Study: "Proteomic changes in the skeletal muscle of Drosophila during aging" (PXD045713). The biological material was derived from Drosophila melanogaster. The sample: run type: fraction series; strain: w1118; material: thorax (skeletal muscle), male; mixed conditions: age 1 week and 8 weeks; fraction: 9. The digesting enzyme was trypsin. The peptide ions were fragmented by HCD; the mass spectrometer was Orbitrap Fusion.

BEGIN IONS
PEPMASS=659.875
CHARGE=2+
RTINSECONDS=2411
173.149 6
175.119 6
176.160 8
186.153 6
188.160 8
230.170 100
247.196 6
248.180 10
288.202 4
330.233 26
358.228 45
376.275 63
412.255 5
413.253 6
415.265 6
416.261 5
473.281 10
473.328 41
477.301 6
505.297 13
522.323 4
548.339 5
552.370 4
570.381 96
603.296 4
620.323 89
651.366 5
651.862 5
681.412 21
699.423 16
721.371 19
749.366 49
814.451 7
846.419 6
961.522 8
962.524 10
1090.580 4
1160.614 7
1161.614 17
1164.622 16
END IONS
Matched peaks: 376.275 = y1; 473.328 = y2; 570.381 = y3; 699.423 = y4; 814.451 = y5; 961.522 = y6; 358.228 = b1; 505.297 = b2; 620.323 = b3; 749.366 = b4; 846.419 = b5; 552.370 = y3-H2O; 681.412 = y4-H2O; 603.296 = b3-NH3; 330.233 = a1; 477.301 = a2; 721.371 = a4; 651.366 = prec-NH3^2; 230.170 = intact tag; 962.524 = y6+i
What it could be:
1. (tmt)-QFDEPPK(tmt), 99%
Modifications: a TMT 6/10/11-plex tag on the N-terminus and a TMT 6/10/11-plex tag on K7; Molecular formula: C55[13C]8H97N11[15N]2O17; Backbone bonds with an ion: 6 of 6; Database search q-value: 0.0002; Species: Drosophila melanogaster; Neutral mass: 1317.735 Da; Order not shown by the fragments: none